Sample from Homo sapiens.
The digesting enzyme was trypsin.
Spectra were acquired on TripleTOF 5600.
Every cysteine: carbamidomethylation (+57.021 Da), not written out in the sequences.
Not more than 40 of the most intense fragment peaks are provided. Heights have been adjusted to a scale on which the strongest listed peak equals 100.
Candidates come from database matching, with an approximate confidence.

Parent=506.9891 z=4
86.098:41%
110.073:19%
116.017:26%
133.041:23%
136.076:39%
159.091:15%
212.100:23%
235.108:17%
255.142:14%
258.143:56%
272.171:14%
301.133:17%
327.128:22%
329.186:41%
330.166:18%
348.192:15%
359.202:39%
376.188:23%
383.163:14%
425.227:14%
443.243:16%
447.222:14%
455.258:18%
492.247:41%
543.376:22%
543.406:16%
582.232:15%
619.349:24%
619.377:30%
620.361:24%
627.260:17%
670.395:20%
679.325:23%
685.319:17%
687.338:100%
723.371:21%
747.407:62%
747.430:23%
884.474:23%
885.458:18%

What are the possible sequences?
SGLAYCPNDYHQLFSPR
Reliability: 99%

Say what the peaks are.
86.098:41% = immonium L/I
110.073:19% = immonium H
116.017:26% = ?
133.041:23% = immonium C(cam)
136.076:39% = immonium Y
159.091:15% = ?
212.100:23% = int(PN)
235.108:17% = int(AY)
255.142:14% = y2-NH3
258.143:56% = b3
272.171:14% = y2
301.133:17% = ?
327.128:22% = int(PND)
329.186:41% = b4
330.166:18% = ?
348.192:15% = int(LAY)
359.202:39% = y3
376.188:23% = ?
383.163:14% = ?
425.227:14% = ?
443.243:16% = ?
447.222:14% = ?
455.258:18% = ?
492.247:41% = b5
543.376:22% = ?
543.406:16% = ?
582.232:15% = ?
619.349:24% = y5
619.377:30% = ?
620.361:24% = ?
627.260:17% = ?
670.395:20% = ?
679.325:23% = ?
685.319:17% = ?
687.338:100% = y11 2+
723.371:21% = ?
747.407:62% = y6
747.430:23% = ?
884.474:23% = y7
885.458:18% = ?